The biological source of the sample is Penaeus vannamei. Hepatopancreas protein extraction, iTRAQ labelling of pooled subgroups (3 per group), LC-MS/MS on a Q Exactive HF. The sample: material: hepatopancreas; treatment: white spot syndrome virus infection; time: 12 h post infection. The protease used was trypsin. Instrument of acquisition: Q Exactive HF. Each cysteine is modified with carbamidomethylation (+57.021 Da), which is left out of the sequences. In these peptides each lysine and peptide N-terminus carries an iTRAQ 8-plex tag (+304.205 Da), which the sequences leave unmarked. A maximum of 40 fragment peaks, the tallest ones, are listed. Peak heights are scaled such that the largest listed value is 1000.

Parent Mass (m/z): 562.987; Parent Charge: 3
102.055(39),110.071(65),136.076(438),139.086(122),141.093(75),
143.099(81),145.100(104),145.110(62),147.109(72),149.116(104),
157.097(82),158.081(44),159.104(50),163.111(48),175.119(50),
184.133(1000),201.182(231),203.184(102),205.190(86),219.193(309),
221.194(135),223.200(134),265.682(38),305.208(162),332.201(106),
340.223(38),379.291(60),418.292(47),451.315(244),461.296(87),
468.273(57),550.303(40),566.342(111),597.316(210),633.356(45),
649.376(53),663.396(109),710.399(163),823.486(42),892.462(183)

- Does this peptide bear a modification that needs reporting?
  Nope.

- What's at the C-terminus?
  Lysine (K).

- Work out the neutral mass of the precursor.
  Mass (neutral) 1685.939 Da, computed as (m/z − 1.00728) × 3.

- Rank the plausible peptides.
  * YEILNSPDK [0.99]

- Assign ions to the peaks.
  102.055 = Imm-E | 136.076 = Imm-Y | 332.201 = y3++ | 451.315 = y1+ | 468.273 = b1+ | 566.342 = y2+ | 597.316 = b2+ | 663.396 = y3+ | 710.399 = b3+ | 823.486 = b4+

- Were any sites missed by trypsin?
  It has none.

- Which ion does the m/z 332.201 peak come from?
  Ion y3++ is the peak at m/z 332.201: the last 3 residues (PDK), charge 2+.